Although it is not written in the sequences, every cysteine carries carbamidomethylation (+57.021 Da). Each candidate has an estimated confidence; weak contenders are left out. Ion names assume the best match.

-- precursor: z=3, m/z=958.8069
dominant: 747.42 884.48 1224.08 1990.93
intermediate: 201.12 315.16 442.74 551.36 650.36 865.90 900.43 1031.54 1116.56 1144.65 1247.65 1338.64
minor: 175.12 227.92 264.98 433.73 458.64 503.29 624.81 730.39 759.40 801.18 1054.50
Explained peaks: y1 +R 175.12, y5 503.29, y6 +F 650.36, y7 +P 747.42, y8 +H 884.48, y8^2 442.74, y9 +F 1031.54, y10 +L 1144.65, y13^2 +LME 759.40, y21^2 1224.08, b2 +VT 201.12, b3 +N 315.16, b15^2 865.90, b17 +LF 1990.93, y7-17 730.39, y8-18^2 433.73
Putative IDs:
1) VTNLSEDTREPDLMELFHPFGAVTR [0.90]
Modified residues: none
Intensity explained: 82%
Bond coverage: 11 of 24
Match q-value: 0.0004
Residues whose order the peaks leave open: V1-T2, S5-D12, L13-E15, G21-T24

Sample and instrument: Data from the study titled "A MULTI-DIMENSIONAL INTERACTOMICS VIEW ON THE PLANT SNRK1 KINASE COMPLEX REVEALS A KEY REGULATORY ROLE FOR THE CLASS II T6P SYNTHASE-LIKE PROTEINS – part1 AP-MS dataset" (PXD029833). The sample analysed here came from Arabidopsis thaliana. Enzyme used for proteolysis: trypsin.